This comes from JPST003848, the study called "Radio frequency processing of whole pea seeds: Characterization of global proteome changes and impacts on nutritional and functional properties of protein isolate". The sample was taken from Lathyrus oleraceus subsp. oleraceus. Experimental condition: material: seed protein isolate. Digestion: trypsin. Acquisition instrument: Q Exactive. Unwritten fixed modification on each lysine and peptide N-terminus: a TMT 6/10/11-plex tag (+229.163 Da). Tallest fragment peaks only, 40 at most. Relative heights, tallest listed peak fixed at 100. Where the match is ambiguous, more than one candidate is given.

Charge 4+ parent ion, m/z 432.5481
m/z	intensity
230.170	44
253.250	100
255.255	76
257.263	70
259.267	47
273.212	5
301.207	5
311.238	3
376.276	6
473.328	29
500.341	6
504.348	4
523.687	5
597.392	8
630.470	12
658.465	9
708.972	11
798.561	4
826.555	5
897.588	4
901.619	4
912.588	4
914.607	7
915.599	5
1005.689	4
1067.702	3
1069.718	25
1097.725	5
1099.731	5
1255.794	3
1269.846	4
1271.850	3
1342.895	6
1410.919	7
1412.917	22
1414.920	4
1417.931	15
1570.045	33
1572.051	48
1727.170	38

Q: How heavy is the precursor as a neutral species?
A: Using (m/z − 1.00728) × 4, the mass is 1726.163 Da.

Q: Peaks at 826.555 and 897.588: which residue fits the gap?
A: The residue matching the gap of 71.033 is alanine (A), residue mass 71.037.

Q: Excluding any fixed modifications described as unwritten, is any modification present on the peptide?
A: No modifications to list.

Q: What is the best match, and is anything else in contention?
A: AKPAAKPK
Confidence in the match: 99%

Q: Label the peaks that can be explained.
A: [(230.170, "cleaved tag"), (273.212, "a1"), (301.207, "b1"), (376.276, "y1"), (473.328, "y2"), (630.470, "a2"), (658.465, "b2"), (798.561, "a4"), (826.555, "b4"), (897.588, "b5"), (901.619, "y4"), (1069.718, "y6"), (1727.170, "parent")]